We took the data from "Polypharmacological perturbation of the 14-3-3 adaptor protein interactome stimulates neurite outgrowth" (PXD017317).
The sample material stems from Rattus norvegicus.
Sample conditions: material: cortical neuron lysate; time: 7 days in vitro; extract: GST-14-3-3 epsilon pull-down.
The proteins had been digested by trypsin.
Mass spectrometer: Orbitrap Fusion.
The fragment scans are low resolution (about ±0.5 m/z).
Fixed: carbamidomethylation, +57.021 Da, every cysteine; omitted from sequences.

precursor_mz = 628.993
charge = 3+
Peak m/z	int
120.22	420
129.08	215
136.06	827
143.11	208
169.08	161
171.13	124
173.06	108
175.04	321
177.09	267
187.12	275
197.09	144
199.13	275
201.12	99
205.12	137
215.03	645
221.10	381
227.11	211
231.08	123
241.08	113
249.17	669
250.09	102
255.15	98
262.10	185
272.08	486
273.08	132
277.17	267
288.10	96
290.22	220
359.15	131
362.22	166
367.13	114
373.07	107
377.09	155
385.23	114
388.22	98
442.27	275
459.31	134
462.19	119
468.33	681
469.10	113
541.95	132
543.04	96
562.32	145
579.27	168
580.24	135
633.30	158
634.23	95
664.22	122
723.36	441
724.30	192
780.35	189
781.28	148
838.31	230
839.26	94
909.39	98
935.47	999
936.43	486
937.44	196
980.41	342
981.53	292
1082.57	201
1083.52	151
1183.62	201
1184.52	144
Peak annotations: [(935.47, "y9"), (468.33, "y9^2+"), (215.03, "b2"), (272.08, "b3 or y2"), (936.43, "y9 isotope"), (723.36, "y7"), (120.22, "imm F"), (175.04, "y1"), (442.27, "y4"), (187.12, "a2"), (838.31, "y8"), (290.22, "y5^2+"), (1082.57, "y10"), (1183.62, "y11"), (724.30, "y7 isotope"), (579.27, "y5"), (1083.52, "y10 isotope"), (562.32, "y5-17"), (197.09, "b2-18"), (1184.52, "y11 isotope"), (459.31, "y9-18^2+"), (541.95, "y10^2+"), (385.23, "y3"), (255.15, "y2-17"), (839.26, "y8 isotope")]
Best match: VDGFGLLTFPDGSHGLPR - 0.99
Mods: none
Theoretical neutral mass: 1883.9530 Da
Intensity explained: 49%
Bonds covered: 10 of 17
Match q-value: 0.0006